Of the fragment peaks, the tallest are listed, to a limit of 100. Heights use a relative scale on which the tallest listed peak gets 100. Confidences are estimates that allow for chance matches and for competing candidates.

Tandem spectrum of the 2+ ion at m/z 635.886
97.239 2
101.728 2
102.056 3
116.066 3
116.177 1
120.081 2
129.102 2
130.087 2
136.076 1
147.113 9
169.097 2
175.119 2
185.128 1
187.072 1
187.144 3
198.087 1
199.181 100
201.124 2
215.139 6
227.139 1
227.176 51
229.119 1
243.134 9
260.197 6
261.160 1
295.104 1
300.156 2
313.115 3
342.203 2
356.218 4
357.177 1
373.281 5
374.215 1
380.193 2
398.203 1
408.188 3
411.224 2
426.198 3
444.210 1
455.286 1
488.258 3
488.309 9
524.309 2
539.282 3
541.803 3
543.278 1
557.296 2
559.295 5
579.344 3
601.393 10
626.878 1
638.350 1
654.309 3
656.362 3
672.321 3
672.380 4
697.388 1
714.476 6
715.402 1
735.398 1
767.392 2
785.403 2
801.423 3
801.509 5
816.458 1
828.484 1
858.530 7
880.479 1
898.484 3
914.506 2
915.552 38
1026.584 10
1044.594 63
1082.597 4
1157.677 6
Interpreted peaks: {"147.11": "y1", "260.20": "y2", "373.28": "y3", "488.31": "y4", "601.39": "y5", "714.48": "y6", "801.51": "y7", "858.53": "y8", "915.55": "y9", "1044.59": "y10", "1157.68": "y11", "579.34": "y11^2", "227.18": "b2", "356.22": "b3", "557.30": "b6", "898.48": "b9", "129.10": "y1-H2O", "130.09": "y1-NH3", "1026.58": "y10-H2O", "539.28": "b6-H2O", "880.48": "b9-H2O", "199.18": "a2", "626.88": "precursor-H2O^2", "187.07": "EG internal", "201.12": "SL internal", "215.14": "LE-CO internal", "229.12": "LD internal", "243.13": "LE internal", "300.16": "LEG internal", "342.20": "LLD internal", "357.18": "LEGG internal", "455.29": "LLDI internal", "102.06": "Imm-E"}
Best hit: LLEGGSLLDIIK
Estimated probability: 99%
Calculated monoisotopic mass: 1269.7544 Da; Source protein: non-specific serine/threonine protein kinase (fray, A0A126GUV7); Residues: 270-281; Taxon: Drosophila melanogaster; Order not fixed by the main ion series: none

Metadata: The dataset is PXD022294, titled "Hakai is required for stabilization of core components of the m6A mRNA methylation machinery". Sampled organism(s): Drosophila melanogaster. Conditions of this sample: strain: S2R+; material: cells; silac mix: Hakai knockdown (heavy) vs lacZ control knockdown (light), forward. Proteins were subjected to digestion with trypsin. Which instrument and fragmentation? Q Exactive Plus and HCD.